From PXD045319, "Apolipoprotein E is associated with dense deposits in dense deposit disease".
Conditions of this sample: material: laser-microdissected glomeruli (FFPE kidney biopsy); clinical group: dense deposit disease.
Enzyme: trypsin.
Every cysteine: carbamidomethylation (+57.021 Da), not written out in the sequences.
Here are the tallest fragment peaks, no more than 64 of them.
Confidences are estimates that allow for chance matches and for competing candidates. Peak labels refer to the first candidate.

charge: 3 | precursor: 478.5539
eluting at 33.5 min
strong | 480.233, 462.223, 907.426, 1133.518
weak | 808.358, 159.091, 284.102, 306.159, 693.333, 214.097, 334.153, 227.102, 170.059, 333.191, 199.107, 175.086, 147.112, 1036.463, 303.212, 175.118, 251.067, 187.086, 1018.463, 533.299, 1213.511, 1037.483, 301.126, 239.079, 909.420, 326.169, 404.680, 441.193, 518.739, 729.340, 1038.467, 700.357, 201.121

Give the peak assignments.
175.118 [y1], 303.212 [y2], 533.299 [y4], 693.333 [y5], 808.358 [y6], 404.680 [y6^2], 907.426 [y7], 1036.463 [y8], 518.739 [y8^2], 1133.518 [y9], 301.126 [b2], 1018.463 [y8-H2O], 284.102 [b2-NH3], 326.169 [int. PEV], 441.193 [int. PEVD], 159.091 [W immonium]

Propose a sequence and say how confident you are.
WNPEVDCTEKR
Confidence: 0.99